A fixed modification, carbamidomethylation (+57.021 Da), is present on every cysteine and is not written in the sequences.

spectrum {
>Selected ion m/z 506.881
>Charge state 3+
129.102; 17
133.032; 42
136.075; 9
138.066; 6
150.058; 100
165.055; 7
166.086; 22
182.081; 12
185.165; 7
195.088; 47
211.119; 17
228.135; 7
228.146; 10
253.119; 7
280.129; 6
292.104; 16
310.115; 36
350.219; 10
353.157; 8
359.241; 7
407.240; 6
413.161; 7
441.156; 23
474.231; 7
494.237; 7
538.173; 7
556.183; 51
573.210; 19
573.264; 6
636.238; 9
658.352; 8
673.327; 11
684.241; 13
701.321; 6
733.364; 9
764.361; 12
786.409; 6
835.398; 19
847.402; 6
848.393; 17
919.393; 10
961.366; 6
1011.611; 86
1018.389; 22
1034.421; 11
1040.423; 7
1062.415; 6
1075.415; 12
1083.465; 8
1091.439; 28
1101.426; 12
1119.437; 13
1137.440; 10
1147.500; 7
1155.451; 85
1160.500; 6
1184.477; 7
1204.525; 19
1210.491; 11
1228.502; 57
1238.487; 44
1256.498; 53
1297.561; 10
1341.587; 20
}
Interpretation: HGDMDQAERDTIM (near certain, 99%)
PTMs: none
Molecular formula: C59H95N19O24S2
Matched intensity: 49%
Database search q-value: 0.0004
Source protein: Eukaryotic initiation factor 4A (inf-1, P27639)
Protein positions: 299-311
Organism: Caenorhabditis elegans
Neutral mass: 1517.621 Da
Termini: one end was not made by the enzyme
Order not shown by the fragments: H1-G2, E8-R9
Peak labels:
- y1, 150.06
- b2, 195.09
- b3-H2O, 292.10
- b3, 310.12
- a4, 413.16
- b4, 441.16
- b5-H2O, 538.17
- b5, 556.18
- b6, 684.24
- y6, 764.36
- y7, 835.40
- b9, 1040.42
- b10-H2O, 1137.44
- b10, 1155.45
- a11, 1228.50
- b11-H2O, 1238.49
- b11, 1256.50

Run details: Origin (species): Caenorhabditis elegans. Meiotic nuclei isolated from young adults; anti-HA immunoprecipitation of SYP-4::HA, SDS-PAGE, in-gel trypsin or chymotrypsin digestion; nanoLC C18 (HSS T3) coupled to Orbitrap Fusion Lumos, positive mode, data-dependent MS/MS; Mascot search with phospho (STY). Sample conditions: strain: syp-4::ha(ie29); gfp::cosa-1(meIs8); genotype: HA-tagged SYP-4, GFP-tagged COSA-1; material: meiotic nuclei from germline; time: young adult (48 hours after L1); medium: peptone-enriched nematode growth medium with E. coli OP50; treatment: bait: anti-HA antibody (SYP-4::HA); extract: anti-HA immunoprecipitation, in-gel digestion. The sample was digested using chymotrypsin.